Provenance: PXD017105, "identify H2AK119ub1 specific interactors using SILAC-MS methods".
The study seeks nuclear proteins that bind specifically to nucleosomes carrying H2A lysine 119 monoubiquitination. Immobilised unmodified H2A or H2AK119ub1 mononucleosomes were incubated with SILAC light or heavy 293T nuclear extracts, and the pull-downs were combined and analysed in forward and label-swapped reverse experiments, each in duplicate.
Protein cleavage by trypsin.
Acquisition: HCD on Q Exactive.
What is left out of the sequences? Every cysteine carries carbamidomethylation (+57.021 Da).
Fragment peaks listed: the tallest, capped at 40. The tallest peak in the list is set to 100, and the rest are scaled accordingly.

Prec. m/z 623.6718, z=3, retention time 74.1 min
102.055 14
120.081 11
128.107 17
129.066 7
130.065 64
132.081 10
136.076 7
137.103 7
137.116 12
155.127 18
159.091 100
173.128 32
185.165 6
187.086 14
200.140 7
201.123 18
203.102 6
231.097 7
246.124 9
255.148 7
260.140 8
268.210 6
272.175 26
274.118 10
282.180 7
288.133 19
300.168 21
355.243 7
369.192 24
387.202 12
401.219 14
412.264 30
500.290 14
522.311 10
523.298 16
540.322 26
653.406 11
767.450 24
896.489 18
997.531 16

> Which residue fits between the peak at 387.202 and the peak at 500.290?
The gap is 113.088, which matches leucine or isoleucine (L/I), residue mass 113.084.

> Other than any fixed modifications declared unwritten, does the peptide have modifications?
Yes. Modification(s): a heavy SILAC label on K16.

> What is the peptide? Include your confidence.
VTWLVSWTENIQGSIK[Label:13C(6)15N(2)]
Probability correct: 99%

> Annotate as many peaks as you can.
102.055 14 immonium E
120.081 11 ?
128.107 17 ?
129.066 7 ?
130.065 64 ?
132.081 10 ?
136.076 7 ?
137.103 7 ?
137.116 12 y1-H2O
155.127 18 y1
159.091 100 immonium W
173.128 32 a2
185.165 6 ?
187.086 14 ?
200.140 7 ?
201.123 18 b2
203.102 6 internal-TE-CO
231.097 7 internal-TE
246.124 9 internal-SW-CO
255.148 7 ?
260.140 8 internal-TW-CO
268.210 6 y2
272.175 26 internal-WL-CO
274.118 10 internal-SW
282.180 7 ?
288.133 19 internal-TW
300.168 21 internal-WL
355.243 7 y3
369.192 24 b3-H2O
387.202 12 b3
401.219 14 internal-TWL
412.264 30 y4
500.290 14 b4
522.311 10 y5-H2O
523.298 16 y5-NH3
540.322 26 y5
653.406 11 y6
767.450 24 y7
896.489 18 y8
997.531 16 y9

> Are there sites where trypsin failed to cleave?
None were missed.